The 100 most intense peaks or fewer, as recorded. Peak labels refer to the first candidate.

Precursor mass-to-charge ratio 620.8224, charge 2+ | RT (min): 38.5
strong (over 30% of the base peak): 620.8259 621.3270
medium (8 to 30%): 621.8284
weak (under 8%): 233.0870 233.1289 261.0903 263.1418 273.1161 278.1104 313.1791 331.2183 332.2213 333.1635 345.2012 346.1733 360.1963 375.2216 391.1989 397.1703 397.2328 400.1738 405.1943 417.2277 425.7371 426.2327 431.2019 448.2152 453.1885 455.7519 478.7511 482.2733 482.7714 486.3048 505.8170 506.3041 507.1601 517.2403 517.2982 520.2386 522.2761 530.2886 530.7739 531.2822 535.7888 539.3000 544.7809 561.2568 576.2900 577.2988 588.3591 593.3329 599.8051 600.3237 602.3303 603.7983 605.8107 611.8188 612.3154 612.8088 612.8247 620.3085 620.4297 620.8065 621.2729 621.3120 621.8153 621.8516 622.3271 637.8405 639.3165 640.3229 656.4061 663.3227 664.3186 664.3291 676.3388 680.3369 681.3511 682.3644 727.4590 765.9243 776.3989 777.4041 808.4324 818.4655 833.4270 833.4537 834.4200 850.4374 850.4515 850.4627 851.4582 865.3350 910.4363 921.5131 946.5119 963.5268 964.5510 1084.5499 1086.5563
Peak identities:
mz,ion
331.2183,y2 +RR
680.3369,y5 +SFD
850.4515,y7 +GL
425.7371,y7++
963.5268,y8 +I
482.2733,y8++
539.3000,y9++ +N
278.1104,b2 +YN
391.1989,b3 +I
448.2152,b4 +G
910.4363,b8
576.2900,y4-NH3
663.3227,y5-NH3
776.3989,y6-NH3
833.4270,y7-NH3
946.5119,y8-NH3
530.2886,y9-H2O++
530.7739,y9-NH3++
261.0903,b2-NH3
777.4041,b7-H2O
611.8188,precursor-H2O++
612.3154,precursor-NH3++
620.8259,precursor++
332.2213,y2 isotope
482.7714,y8++ isotope
577.2988,y4-NH3 isotope
621.3270,precursor++ isotope
621.8284,precursor++ 2nd isotope
622.3271,precursor++ 3rd isotope
664.3291,y5-NH3 isotope
Best match: YNIGLSFDRR
Assignment confidence: very high
Close rivals: none found
Elemental formula: C55H85N17O16 | Matched intensity: 80% | Backbone bonds with an ion: 6 of 9 | Protein: Uncharacterized protein (NEF87_002529, A0ABY6HUV7) | Location: 60-69 | Measured neutral mass: 1239.630 Da

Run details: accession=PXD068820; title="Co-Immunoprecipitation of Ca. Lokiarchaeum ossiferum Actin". The sample analysed here came from Candidatus Lokiarchaeum ossiferum. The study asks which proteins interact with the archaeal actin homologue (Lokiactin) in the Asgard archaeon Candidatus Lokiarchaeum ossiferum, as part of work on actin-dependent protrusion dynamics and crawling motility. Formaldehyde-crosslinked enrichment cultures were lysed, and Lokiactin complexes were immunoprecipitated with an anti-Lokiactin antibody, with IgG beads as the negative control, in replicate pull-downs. Sample conditions: material: formaldehyde-crosslinked cell lysate; treatment: IgG beads (control); extract: immunoprecipitation, on-bead digest. The peptides result from digestion with trypsin. These spectra were measured on timsTOF HT.